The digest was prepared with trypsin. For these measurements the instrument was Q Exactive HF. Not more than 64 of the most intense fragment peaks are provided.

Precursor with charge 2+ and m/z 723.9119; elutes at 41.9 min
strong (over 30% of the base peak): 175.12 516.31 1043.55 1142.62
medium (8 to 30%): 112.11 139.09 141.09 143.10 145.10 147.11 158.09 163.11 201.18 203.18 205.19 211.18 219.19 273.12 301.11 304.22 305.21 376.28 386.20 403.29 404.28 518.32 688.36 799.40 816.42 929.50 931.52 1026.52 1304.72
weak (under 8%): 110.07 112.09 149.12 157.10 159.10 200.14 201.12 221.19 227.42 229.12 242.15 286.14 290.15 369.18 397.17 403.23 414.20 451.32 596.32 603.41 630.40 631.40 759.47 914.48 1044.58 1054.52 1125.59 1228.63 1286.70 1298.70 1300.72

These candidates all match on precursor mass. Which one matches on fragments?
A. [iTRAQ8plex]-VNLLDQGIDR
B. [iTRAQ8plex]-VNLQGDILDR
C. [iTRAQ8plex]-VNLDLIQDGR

B - [iTRAQ8plex]-VNLQGDILDR.

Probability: 0.99
Labelled peaks: 112.09 (immonium R-NH3), 158.09 (y1-NH3+), 175.12 (y1+), 201.12 (DI-CO internal), 229.12 (DI internal), 242.15 (LQ internal), 273.12 (y2-NH3+), 286.14 (GDI internal), 290.15 (y2+), 301.11 (QGD internal), 376.28 (a1+), 386.20 (y3-NH3+), 403.23 (y3+), 404.28 (b1+), 414.20 (LQGD internal), 516.31 (y4+), 518.32 (b2+), 603.41 (a3+), 631.40 (b3+), 688.36 (y6+), 759.47 (b4+), 799.40 (y7-NH3+), 816.42 (y7+), 914.48 (b6-NH3+), 929.50 (y8+), 931.52 (b6+), 1026.52 (y9-NH3+), 1043.55 (y9+), 1044.58 (b7+)